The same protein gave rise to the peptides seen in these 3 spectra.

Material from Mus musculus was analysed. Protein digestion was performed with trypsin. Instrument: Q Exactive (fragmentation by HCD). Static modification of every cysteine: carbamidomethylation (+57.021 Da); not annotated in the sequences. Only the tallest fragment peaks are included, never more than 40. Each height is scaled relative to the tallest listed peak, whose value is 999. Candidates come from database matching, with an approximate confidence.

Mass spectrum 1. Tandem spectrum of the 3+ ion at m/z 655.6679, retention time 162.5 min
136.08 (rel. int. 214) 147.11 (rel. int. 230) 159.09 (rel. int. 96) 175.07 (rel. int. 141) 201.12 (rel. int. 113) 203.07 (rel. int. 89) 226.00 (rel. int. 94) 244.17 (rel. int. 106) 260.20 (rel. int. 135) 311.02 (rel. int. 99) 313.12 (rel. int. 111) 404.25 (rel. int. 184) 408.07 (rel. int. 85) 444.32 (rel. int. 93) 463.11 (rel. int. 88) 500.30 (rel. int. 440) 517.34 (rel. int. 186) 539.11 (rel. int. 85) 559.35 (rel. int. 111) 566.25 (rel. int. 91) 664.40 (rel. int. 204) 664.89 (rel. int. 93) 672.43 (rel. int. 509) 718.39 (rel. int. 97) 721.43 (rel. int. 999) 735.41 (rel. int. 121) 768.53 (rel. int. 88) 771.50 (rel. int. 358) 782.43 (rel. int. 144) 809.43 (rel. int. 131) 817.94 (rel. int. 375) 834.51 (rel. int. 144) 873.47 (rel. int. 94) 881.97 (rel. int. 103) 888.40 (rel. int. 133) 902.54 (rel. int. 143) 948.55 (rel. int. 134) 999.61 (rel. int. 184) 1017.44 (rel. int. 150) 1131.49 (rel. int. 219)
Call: DSQAQRMAENLGFLGSLK
Match confidence: secure, 99%
Interpreted peaks: 147.11 [y1], 175.07 [a2], 201.12 [int SL], 203.07 [b2], 260.20 [y2], 313.12 [b3-H2O], 404.25 [y4], 517.34 [y5], 566.25 [b10(2+)], 664.40 [y6], 718.39 [y13(2+)], 721.43 [y7], 782.43 [y14(2+)], 809.43 [y15-NH3(2+)], 817.94 [y15(2+)], 834.51 [y8], 881.97 [y16(2+)], 888.40 [b8], 948.55 [y9], 1017.44 [b9], 1131.49 [b10]

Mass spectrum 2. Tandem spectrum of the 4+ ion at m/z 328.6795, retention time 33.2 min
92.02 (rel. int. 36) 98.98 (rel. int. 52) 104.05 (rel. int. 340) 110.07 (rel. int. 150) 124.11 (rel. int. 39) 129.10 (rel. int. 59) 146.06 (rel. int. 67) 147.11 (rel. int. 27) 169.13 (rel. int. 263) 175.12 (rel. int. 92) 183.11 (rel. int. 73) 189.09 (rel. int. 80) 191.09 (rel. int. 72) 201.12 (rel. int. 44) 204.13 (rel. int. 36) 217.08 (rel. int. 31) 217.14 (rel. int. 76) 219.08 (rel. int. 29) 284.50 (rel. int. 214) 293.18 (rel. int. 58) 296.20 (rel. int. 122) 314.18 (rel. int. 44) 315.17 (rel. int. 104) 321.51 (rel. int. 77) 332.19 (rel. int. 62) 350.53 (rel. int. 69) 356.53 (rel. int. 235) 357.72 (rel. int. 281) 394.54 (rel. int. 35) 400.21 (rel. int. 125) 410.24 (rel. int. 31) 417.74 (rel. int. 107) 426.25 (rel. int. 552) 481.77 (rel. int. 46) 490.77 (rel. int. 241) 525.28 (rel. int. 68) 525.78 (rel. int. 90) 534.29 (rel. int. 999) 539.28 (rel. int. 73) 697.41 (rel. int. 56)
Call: LMSEHGVRVQR
Match confidence: secure, 99%
Interpreted peaks: 104.05 [Imm-M], 110.07 [Imm-H], 175.12 [y1], 189.09 [int SE-CO], 191.09 [int MS-CO], 217.08 [int SE], 217.14 [a2], 219.08 [int MS], 284.50 [y7(3+)], 356.53 [y9(3+)], 357.72 [y6(2+)], 400.21 [y10(3+)], 417.74 [y7-NH3(2+)], 426.25 [y7(2+)], 481.77 [y8-H2O(2+)], 490.77 [y8(2+)], 525.28 [y9-H2O(2+)], 525.78 [y9-NH3(2+)], 534.29 [y9(2+)], 697.41 [y6-NH3]

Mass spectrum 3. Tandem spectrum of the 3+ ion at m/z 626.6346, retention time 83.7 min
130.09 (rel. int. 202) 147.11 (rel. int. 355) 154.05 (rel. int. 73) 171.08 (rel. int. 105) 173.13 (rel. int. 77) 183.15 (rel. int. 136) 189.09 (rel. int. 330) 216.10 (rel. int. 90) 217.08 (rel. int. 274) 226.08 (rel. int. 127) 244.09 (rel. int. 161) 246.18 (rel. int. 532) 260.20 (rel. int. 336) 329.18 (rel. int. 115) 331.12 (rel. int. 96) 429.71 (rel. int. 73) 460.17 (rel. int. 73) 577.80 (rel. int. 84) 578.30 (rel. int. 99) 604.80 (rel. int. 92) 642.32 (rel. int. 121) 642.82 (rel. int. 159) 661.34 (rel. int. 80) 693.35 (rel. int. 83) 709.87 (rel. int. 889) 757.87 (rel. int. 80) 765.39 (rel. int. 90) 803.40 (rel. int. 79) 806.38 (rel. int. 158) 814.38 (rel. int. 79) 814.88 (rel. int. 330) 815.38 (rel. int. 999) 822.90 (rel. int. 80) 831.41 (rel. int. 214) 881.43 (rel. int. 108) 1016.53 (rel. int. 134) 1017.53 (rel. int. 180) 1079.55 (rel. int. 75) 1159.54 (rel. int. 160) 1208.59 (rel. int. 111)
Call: SENEPIENEAARYDLK
Match confidence: secure, 99%
Interpreted peaks: 130.09 [y1-NH3], 147.11 [y1], 189.09 [a2], 216.10 [int EN-CO], 217.08 [b2], 226.08 [int EN-H2O], 244.09 [int EN], 260.20 [y2], 331.12 [b3], 460.17 [b4], 604.80 [y10(2+)], 661.34 [y11(2+)], 709.87 [y12(2+)], 765.39 [y13-H2O(2+)], 822.90 [y14-NH3(2+)], 831.41 [y14(2+)], 1079.55 [y9], 1208.59 [y10]

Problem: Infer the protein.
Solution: Succinate--CoA ligase [GDP-forming] subunit beta, mitochondrial (Suclg2, Q9Z2I8).

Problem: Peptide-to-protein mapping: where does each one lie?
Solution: LMSEHGVRVQR (49-59), DSQAQRMAENLGFLGSLK (202-219), SENEPIENEAARYDLK (281-296).

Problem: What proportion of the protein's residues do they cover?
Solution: The covered part amounts to 45 of 433 residues (10%).